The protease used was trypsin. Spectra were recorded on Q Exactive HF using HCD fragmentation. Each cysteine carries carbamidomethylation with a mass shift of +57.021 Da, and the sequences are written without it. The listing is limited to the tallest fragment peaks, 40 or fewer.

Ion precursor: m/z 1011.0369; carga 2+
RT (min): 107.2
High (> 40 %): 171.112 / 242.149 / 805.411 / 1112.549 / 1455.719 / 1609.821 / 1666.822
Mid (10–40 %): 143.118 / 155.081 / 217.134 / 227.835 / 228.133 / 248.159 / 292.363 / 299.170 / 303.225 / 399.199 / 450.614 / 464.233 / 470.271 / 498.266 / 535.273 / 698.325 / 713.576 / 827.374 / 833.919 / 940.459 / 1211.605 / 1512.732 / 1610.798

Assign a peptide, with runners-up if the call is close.
GLALGPGPFVTALEYATDTK
Confidence: almost certain, 99%

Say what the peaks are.
y2 at 248.159, y4 at 464.233, y5 at 535.273, y6 at 698.325, y7 at 827.374, y8 at 940.459, y10 at 1112.549, y11 at 1211.605, y13 at 1455.719, y14 at 1512.732, y15 at 1609.821, y15(2+) at 805.411, y16 at 1666.822, y16(2+) at 833.919, b2 at 171.112, b3 at 242.149, a2 at 143.118, internal-GP at 155.081, internal-PGPF at 399.199, internal-PGPFV at 498.266

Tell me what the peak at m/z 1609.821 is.
m/z 1609.821 is assigned as y15, that is, the last 15 residues (PGPFVTALEYATDTK), charge 1+.